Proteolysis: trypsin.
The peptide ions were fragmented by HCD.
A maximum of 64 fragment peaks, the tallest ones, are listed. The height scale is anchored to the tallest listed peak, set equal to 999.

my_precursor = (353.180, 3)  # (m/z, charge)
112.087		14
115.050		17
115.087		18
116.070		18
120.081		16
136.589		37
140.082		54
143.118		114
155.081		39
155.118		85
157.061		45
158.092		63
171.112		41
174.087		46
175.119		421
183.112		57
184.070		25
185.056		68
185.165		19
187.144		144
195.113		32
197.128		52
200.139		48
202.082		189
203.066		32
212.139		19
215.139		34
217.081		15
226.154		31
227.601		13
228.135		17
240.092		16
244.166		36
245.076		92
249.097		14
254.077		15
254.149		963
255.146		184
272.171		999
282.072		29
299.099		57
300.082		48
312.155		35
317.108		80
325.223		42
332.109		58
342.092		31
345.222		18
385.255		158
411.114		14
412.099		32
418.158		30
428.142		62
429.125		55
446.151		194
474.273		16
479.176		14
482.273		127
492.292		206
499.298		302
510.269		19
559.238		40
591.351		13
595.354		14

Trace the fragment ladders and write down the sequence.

A neutral mass of 1056.518 Da follows from the precursor at m/z 353.180 with charge 3+.

For the y series, read from the C-terminus and start from water plus a proton (19.018):
y1 175.119: +156.101 = R
y2 272.171: +97.052 = P
y3 385.255: +113.084 = L/I
y4 499.298: +114.043 = N
Whole peptide (MH+) minus the last y ion: 558.23 = an unread stretch

b ladder, read from the N-terminal end, beginning with a proton (1.007):
b2 202.082: +201.075 = a gap, perhaps N + S
b3 317.108: +115.026 = D
b4 446.151: +129.043 = E
b5 559.238: +113.087 = L/I

Putting the steps together: [201.075 Da]DELNLPR. This is not a full sequence. Each L may be isoleucine.

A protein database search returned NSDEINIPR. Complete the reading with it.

- NS: calculated 201.075, observed 201.075
Peptide mass: 1056.520 Da (calculated).

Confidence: firm
Peak annotations: immonium R-NH3 112.087; y2^2+ 136.589; y1-NH3 158.092; a2 174.087; y1 175.119; b2-H2O 184.070; b2-NH3 185.056; int IN-CO 200.139; b2 202.082; int SD 203.066; int DE-CO 217.081; int IN 228.135; int DE 245.076; y2-NH3 255.146; y2 272.171; b3-H2O 299.099; b3-NH3 300.082; b3 317.108; int SDE 332.109; y3 385.255; a4 418.158; b4-H2O 428.142; b4-NH3 429.125; b4 446.151; y4-NH3 482.273; y4 499.298; b5 559.238; y5-NH3 595.354